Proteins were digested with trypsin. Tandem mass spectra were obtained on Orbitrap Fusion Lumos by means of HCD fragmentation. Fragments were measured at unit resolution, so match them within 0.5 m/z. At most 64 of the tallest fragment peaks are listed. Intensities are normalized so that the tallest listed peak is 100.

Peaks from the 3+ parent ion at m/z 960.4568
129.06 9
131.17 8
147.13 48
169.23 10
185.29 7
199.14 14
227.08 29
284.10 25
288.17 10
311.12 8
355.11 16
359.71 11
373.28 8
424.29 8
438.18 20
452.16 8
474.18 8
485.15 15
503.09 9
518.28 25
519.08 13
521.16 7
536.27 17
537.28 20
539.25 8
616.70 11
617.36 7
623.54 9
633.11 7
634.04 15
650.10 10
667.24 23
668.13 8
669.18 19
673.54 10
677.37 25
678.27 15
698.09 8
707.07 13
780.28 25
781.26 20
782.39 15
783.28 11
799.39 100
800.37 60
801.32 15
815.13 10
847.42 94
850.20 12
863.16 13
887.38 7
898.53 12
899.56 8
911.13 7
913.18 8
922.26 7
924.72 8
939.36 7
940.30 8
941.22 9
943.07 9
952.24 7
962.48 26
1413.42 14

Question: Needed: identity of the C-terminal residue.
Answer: Lysine, i.e. K.

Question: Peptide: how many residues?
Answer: Number of residues: 27.

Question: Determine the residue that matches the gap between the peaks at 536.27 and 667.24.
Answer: The gap comes to 130.97. The residue that fits is methionine (M), residue mass 131.04.

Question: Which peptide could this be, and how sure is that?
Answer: [Gln->pyro-Glu]-QSLSHMLC[Carbamidomethyl]DDQDLPEGATVPALGLSNK, secure, 99%

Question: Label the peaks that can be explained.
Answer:
y8: 799.39
y8 13C: 800.37
y1: 147.13
y5: 518.28
a3: 284.10
y14++: 677.37
b7: 780.28
b6: 667.24
b5: 536.27
b2: 199.14
b12: 1413.42
y9: 898.53
b11++ or b6-NH3: 650.10
y1-H2O: 129.06
b17++: 941.22
b8: 940.30
y9 13C: 899.56
y2++: 131.17
b6 13C: 668.13
y18++: 913.18
b8-H2O: 922.26

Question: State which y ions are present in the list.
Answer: y1, y2, y5, y8, y9, y14 and y18.

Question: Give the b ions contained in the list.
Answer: b2, b5, b6, b7, b8, b12 and b17.

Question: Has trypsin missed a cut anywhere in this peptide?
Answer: None.